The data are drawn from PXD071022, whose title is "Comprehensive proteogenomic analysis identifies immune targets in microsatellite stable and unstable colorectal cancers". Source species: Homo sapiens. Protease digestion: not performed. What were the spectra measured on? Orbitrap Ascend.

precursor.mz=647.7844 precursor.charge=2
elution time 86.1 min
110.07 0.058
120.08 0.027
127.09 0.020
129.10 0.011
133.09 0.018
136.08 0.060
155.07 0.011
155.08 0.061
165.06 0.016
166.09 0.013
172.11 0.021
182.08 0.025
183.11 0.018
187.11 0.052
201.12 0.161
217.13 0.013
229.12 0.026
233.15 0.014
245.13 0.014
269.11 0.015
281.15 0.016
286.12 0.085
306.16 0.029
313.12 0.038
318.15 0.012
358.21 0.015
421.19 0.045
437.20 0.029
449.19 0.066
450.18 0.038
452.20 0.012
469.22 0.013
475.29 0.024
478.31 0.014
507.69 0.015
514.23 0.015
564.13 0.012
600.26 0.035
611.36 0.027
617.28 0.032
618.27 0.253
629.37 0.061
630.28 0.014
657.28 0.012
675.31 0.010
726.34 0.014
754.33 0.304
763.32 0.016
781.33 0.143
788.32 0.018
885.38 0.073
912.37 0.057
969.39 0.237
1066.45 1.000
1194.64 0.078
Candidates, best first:
  DLPGMYPAHMY - firm
Monoisotopic mass: 1293.5522 Da; Bonds covered: 8 of 10; Species: Homo sapiens
Identified fragments:
110.07	imm(H)
127.09	int. PG-CO
136.08	imm(Y)
155.08	int. PG
182.08	y1
201.12	a2
229.12	b2
269.11	int. HM
286.12	int. PGM
306.16	int. PAH
313.12	y2
437.20	int. PAHM
449.19	int. PGMY
450.18	y3
469.22	int. YPAH
514.23	b5
617.28	int. PGMYPA
618.27	y5
781.33	y6
912.37	y7
969.39	y8
1066.45	y9